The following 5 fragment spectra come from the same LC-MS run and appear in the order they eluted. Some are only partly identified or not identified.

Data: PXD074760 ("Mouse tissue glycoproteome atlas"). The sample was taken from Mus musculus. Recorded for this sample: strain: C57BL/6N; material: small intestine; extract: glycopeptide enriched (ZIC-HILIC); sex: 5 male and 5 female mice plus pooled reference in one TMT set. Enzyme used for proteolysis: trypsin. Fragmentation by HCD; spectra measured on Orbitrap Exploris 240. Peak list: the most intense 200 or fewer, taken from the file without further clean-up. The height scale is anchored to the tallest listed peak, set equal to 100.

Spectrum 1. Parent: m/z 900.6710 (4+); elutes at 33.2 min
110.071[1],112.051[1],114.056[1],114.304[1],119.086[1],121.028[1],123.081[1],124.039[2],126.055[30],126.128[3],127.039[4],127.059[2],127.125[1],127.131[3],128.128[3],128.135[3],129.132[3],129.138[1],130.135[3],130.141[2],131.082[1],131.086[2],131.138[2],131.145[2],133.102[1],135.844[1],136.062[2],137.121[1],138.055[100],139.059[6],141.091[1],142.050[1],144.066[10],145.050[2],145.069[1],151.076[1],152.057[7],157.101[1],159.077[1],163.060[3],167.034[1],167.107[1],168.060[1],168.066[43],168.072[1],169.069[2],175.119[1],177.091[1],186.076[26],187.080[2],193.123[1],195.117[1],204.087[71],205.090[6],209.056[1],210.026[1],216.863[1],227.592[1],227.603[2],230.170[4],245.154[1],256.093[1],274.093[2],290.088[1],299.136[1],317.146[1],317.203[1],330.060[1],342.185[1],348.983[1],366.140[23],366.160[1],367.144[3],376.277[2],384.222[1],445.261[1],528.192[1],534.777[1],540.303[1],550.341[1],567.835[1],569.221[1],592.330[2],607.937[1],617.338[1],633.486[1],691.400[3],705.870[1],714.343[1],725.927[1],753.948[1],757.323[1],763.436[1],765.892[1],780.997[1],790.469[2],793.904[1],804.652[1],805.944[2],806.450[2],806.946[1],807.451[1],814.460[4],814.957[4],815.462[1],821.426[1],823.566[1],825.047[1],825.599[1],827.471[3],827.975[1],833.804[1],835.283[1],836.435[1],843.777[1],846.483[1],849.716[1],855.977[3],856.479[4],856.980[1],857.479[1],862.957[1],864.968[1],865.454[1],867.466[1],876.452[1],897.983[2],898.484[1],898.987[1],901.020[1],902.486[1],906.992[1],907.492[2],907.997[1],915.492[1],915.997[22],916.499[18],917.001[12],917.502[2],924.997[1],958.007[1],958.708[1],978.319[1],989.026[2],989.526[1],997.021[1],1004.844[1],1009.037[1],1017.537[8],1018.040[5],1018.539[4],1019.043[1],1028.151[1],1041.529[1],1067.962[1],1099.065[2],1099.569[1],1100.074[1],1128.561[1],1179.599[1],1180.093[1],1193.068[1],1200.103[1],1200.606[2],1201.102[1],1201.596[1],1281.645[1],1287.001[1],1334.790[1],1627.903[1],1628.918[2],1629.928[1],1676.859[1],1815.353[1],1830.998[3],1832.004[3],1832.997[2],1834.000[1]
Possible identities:
1. (tmt)-SQFVVSSNSSK(tmt) with an N-glycan of about 1972 Da, composition not settled (90%)
Measured neutral mass: 3598.655 Da
Annotated peaks: 126.128 reporter ion, 127.125 reporter ion, 127.131 reporter ion, 128.128 reporter ion, 128.135 reporter ion, 129.132 reporter ion, 129.138 reporter ion, 130.135 reporter ion, 130.141 reporter ion, 131.138 reporter ion, 131.145 reporter ion, 138.055 ox HexNAc fragment, 139.059 ox HexNAc fragment isotope, 144.066 ox HexNAc fragment, 145.069 ox HexNAc fragment isotope, 168.066 ox HexNAc-2H2O, 169.069 ox HexNAc-2H2O isotope, 186.076 ox HexNAc-H2O, 187.080 ox HexNAc-H2O isotope, 204.087 ox HexNAc, 205.090 ox HexNAc isotope, 230.170 whole tag, 366.140 ox HexHexNAc, 367.144 ox HexHexNAc isotope, 376.277 y1, 445.261 b2, 592.330 b3, 691.400 b4, 790.469 b5, 814.460 Y0^2, 814.957 Y0^2 isotope, 815.462 Y0^2 2nd isotope, 915.997 Y1^2, 916.499 Y1^2 isotope, 917.001 Y1^2 2nd isotope, 917.502 Y1^2 3rd isotope, 989.026 Y1+Fuc^2, 989.526 Y1+Fuc^2 isotope, 1017.537 Y2^2, 1018.040 Y2^2 isotope, 1018.539 Y2^2 2nd isotope, 1019.043 Y2^2 3rd isotope, 1627.903 Y0, 1628.918 Y0 isotope, 1629.928 Y0 2nd isotope, 1830.998 Y1, 1832.004 Y1 isotope, 1832.997 Y1 2nd isotope, 1834.000 Y1 3rd isotope

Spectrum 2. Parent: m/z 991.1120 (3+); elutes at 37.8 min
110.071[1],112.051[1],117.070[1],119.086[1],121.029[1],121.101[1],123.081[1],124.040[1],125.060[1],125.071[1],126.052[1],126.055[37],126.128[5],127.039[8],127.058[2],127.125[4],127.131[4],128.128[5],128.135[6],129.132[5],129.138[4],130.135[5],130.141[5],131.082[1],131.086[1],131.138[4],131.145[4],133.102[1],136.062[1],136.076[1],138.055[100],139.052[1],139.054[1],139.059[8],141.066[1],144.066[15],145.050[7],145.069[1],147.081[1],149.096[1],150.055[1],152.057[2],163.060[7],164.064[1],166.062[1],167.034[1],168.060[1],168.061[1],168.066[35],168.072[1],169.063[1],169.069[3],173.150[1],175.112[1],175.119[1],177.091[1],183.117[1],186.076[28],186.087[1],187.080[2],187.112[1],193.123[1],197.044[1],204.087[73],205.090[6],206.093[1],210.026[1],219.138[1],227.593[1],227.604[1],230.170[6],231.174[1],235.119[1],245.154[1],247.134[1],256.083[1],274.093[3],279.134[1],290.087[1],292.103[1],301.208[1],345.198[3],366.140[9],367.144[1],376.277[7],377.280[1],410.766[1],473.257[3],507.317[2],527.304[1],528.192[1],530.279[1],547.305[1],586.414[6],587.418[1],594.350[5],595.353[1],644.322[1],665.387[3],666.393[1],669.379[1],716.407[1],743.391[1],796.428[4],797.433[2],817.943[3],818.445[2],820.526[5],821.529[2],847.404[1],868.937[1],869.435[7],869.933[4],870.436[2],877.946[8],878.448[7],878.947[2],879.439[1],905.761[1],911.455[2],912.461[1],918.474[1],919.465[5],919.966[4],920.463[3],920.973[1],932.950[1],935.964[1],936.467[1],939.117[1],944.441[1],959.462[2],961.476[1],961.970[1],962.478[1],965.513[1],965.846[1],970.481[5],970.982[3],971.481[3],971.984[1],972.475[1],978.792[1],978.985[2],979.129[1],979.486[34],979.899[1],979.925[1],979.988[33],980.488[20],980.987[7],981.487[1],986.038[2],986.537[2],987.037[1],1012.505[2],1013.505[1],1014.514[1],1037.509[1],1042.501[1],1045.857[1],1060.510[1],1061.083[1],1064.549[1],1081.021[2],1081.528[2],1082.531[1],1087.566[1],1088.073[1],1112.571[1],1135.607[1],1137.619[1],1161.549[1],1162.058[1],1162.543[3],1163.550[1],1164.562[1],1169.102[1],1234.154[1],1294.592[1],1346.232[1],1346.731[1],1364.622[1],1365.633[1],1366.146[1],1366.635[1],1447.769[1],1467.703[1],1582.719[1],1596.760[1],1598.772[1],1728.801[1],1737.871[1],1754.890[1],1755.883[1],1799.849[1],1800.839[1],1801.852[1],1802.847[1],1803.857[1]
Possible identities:
1. (tmt)-DQGN(HexNAc2Hex5)VTDMASMK(tmt) (90%)
Backbone bonds with an ion: 11 of 11
Measured neutral mass: 2970.314 Da
Annotated peaks: 126.128 reporter ion, 127.125 reporter ion, 127.131 reporter ion, 128.128 reporter ion, 128.135 reporter ion, 129.132 reporter ion, 129.138 reporter ion, 130.135 reporter ion, 130.141 reporter ion, 131.138 reporter ion, 131.145 reporter ion, 138.055 ox HexNAc fragment, 139.059 ox HexNAc fragment isotope, 144.066 ox HexNAc fragment, 145.069 ox HexNAc fragment isotope, 168.066 ox HexNAc-2H2O, 169.069 ox HexNAc-2H2O isotope, 186.076 ox HexNAc-H2O, 186.087 int(QG), 187.080 ox HexNAc-H2O isotope, 204.087 ox HexNAc, 205.090 ox HexNAc isotope, 206.093 ox HexNAc 2nd isotope, 230.170 whole tag, 231.174 whole tag isotope, 345.198 b1, 366.140 ox HexHexNAc, 367.144 ox HexHexNAc isotope, 376.277 y1, 377.280 y1 isotope, 473.257 b2, 507.317 y2, 530.279 b3, 594.350 y3, 595.353 y3 isotope, 644.322 b4, 665.387 y4, 666.393 y4 isotope, 743.391 b5, 796.428 y5, 797.433 y5 isotope, 877.946 Y0^2, 878.448 Y0^2 isotope, 878.947 Y0^2 2nd isotope, 911.455 y6, 912.461 y6 isotope, 959.462 b7, 979.486 Y1^2, 979.988 Y1^2 isotope, 980.488 Y1^2 2nd isotope, 980.987 Y1^2 3rd isotope, 1012.505 y7, 1013.505 y7 isotope, 1014.514 y7 2nd isotope, 1081.021 Y2^2, 1081.528 Y2^2 isotope

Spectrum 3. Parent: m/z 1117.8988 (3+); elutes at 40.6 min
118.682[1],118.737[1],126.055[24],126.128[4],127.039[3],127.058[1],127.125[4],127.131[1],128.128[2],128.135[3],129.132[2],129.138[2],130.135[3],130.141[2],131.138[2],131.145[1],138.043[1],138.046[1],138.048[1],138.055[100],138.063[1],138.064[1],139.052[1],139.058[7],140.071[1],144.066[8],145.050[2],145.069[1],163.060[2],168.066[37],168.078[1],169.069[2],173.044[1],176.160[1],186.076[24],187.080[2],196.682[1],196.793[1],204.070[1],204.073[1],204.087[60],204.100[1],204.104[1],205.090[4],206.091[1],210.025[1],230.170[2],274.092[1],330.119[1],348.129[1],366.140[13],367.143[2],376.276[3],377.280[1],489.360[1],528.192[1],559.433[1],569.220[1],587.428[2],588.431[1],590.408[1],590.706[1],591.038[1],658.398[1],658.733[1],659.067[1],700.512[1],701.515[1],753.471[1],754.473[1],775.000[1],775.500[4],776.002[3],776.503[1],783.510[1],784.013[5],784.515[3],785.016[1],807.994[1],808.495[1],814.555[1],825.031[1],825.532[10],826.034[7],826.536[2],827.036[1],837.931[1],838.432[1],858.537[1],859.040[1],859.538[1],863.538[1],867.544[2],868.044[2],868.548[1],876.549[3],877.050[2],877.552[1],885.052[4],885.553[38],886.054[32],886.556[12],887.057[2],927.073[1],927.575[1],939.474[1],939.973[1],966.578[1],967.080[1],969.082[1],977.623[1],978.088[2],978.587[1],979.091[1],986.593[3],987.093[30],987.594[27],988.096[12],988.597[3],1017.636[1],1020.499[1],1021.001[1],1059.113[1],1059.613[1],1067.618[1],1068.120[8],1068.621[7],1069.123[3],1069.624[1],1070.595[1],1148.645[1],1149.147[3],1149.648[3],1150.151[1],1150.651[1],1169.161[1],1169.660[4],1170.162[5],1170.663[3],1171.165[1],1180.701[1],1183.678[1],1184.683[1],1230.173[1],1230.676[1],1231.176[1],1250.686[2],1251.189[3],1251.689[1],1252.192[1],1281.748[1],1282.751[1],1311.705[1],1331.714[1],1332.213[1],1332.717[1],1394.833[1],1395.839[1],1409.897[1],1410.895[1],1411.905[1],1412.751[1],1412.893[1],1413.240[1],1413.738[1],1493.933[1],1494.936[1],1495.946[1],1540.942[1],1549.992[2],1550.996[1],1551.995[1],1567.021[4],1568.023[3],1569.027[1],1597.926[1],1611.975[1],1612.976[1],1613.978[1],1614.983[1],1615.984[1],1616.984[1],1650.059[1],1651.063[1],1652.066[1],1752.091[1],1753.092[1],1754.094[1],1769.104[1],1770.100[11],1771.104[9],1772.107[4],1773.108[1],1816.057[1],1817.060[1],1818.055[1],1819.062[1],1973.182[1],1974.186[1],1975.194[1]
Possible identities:
1. (tmt)-K(tmt)LNYTLK(tmt) carrying about 1785 Da of N-glycan of unsettled composition (90%)
Measured neutral mass: 3350.675 Da
Annotated peaks: 126.128 reporter ion, 127.125 reporter ion, 127.131 reporter ion, 128.128 reporter ion, 128.135 reporter ion, 129.132 reporter ion, 129.138 reporter ion, 130.135 reporter ion, 130.141 reporter ion, 131.138 reporter ion, 131.145 reporter ion, 138.055 ox HexNAc fragment, 144.066 ox HexNAc fragment, 145.069 ox HexNAc fragment isotope, 168.066 ox HexNAc-2H2O, 169.069 ox HexNAc-2H2O isotope, 186.076 ox HexNAc-H2O, 187.080 ox HexNAc-H2O isotope, 204.087 ox HexNAc, 205.090 ox HexNAc isotope, 206.091 ox HexNAc 2nd isotope, 230.170 whole tag, 366.140 ox HexHexNAc, 367.143 ox HexHexNAc isotope, 376.276 y1, 377.280 y1 isotope, 587.428 b1, 588.431 b1 isotope, 590.408 y3, 700.512 b2, 701.515 b2 isotope, 784.013 Y0^2, 784.515 Y0^2 isotope, 785.016 Y0^2 2nd isotope, 885.553 Y1^2, 886.054 Y1^2 isotope, 886.556 Y1^2 2nd isotope, 887.057 Y1^2 3rd isotope, 987.093 Y2^2, 987.594 Y2^2 isotope, 988.096 Y2^2 2nd isotope, 988.597 Y2^2 3rd isotope, 1068.120 Y3^2, 1068.621 Y3^2 isotope, 1069.123 Y3^2 2nd isotope, 1069.624 Y3^2 3rd isotope, 1149.147 Y4^2, 1149.648 Y4^2 isotope, 1150.151 Y4^2 2nd isotope, 1150.651 Y4^2 3rd isotope, 1230.173 Y5^2, 1230.676 Y5^2 isotope, 1231.176 Y5^2 2nd isotope, 1567.021 Y0, 1568.023 Y0 isotope, 1569.027 Y0 2nd isotope, 1770.100 Y1, 1771.104 Y1 isotope, 1772.107 Y1 2nd isotope, 1773.108 Y1 3rd isotope

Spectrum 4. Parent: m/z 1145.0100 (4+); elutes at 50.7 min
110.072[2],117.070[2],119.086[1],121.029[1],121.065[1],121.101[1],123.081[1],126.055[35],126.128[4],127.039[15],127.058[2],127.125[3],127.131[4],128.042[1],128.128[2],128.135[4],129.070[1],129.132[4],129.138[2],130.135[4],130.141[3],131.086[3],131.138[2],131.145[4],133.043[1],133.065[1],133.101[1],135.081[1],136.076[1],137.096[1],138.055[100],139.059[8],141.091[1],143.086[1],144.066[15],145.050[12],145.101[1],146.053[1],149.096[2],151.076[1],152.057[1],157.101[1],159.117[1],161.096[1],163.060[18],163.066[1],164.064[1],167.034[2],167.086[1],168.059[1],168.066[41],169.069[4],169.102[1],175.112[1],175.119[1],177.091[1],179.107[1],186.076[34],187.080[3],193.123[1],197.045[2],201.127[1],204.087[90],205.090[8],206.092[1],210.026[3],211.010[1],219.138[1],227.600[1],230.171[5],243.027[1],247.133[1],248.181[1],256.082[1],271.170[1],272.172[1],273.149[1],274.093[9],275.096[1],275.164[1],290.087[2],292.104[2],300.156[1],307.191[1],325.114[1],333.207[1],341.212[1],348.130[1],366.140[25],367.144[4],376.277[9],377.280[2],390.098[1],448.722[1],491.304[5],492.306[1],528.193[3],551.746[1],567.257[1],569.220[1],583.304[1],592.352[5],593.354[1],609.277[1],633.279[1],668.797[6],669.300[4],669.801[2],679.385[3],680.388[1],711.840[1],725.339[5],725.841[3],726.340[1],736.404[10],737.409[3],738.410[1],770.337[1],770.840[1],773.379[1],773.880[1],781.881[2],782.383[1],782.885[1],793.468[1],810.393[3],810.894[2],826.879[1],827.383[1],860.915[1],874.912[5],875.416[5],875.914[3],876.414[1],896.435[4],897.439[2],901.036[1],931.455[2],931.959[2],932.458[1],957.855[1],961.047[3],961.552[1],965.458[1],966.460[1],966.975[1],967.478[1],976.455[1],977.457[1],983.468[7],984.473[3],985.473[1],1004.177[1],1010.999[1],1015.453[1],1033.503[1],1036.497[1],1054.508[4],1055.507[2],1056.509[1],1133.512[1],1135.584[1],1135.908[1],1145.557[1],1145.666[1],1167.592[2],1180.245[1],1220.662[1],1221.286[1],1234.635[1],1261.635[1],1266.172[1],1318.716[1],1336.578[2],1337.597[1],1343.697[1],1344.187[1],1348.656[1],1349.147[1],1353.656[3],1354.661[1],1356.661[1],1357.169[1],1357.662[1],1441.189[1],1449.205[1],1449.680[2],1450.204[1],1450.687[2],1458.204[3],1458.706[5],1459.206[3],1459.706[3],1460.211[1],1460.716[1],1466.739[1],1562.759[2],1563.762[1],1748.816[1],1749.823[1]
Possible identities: not identified
Measured neutral mass: 4576.011 Da

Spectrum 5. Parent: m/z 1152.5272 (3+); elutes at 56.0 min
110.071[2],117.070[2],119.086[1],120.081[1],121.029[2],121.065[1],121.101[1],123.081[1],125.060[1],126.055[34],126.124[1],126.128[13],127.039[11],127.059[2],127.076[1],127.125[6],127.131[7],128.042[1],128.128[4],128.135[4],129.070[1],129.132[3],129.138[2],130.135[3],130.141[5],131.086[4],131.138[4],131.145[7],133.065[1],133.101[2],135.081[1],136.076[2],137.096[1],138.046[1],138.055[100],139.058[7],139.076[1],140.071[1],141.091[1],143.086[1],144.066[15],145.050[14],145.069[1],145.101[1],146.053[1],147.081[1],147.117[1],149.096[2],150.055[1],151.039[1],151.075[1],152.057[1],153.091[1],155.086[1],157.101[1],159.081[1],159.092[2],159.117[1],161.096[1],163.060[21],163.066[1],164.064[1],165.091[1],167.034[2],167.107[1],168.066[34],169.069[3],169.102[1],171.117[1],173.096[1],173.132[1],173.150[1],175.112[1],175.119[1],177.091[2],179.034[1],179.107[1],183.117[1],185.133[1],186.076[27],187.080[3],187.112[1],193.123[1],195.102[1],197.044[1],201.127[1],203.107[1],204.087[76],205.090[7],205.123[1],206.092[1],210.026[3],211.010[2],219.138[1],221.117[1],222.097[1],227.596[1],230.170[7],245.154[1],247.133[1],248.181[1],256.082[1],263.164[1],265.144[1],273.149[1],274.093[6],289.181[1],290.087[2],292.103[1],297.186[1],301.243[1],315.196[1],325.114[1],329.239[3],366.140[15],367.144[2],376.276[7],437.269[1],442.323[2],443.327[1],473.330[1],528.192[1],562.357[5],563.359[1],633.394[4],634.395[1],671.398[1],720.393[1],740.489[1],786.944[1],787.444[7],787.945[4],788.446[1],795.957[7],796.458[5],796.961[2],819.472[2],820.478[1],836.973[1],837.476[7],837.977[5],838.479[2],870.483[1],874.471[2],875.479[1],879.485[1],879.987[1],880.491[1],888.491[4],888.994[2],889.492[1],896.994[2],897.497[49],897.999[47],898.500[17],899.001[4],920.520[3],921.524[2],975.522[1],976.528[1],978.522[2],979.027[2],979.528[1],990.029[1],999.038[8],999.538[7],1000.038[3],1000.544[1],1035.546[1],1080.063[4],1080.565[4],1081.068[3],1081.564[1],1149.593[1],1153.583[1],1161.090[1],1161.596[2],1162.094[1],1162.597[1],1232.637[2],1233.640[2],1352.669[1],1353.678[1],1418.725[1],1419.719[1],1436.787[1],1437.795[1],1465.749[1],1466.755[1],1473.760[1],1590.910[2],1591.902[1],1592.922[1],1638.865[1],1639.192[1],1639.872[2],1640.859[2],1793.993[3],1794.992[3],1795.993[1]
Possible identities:
1. (tmt)-VINDTWAWK(tmt) with an N-glycan of about 1865 Da, composition not settled (90%)
Measured neutral mass: 3454.560 Da
Annotated peaks: 126.124 reporter ion, 126.128 reporter ion, 127.125 reporter ion, 127.131 reporter ion, 128.128 reporter ion, 128.135 reporter ion, 129.132 reporter ion, 129.138 reporter ion, 130.135 reporter ion, 130.141 reporter ion, 131.138 reporter ion, 131.145 reporter ion, 138.055 ox HexNAc fragment, 139.058 ox HexNAc fragment isotope, 144.066 ox HexNAc fragment, 145.069 ox HexNAc fragment isotope, 159.092 imm(W), 168.066 ox HexNAc-2H2O, 169.069 ox HexNAc-2H2O isotope, 186.076 ox HexNAc-H2O, 187.080 ox HexNAc-H2O isotope, 204.087 ox HexNAc, 205.090 ox HexNAc isotope, 206.092 ox HexNAc 2nd isotope, 230.170 whole tag, 301.243 a1, 329.239 b1, 366.140 ox HexHexNAc, 367.144 ox HexHexNAc isotope, 376.276 y1, 442.323 b2, 443.327 b2 isotope, 528.192 ox Hex2HexNAc, 562.357 y2, 563.359 y2 isotope, 633.394 y3, 634.395 y3 isotope, 795.957 Y0^2, 796.458 Y0^2 isotope, 796.961 Y0^2 2nd isotope, 819.472 y4, 820.478 y4 isotope, 897.497 Y1^2, 897.999 Y1^2 isotope, 898.500 Y1^2 2nd isotope, 899.001 Y1^2 3rd isotope, 920.520 y5, 921.524 y5 isotope, 999.038 Y2^2, 999.538 Y2^2 isotope, 1000.038 Y2^2 2nd isotope, 1000.544 Y2^2 3rd isotope, 1080.063 Y3^2, 1080.565 Y3^2 isotope, 1081.068 Y3^2 2nd isotope, 1081.564 Y3^2 3rd isotope, 1161.090 Y4^2, 1161.596 Y4^2 isotope, 1162.094 Y4^2 2nd isotope, 1162.597 Y4^2 3rd isotope, 1590.910 Y0, 1591.902 Y0 isotope, 1793.993 Y1, 1794.992 Y1 isotope, 1795.993 Y1 2nd isotope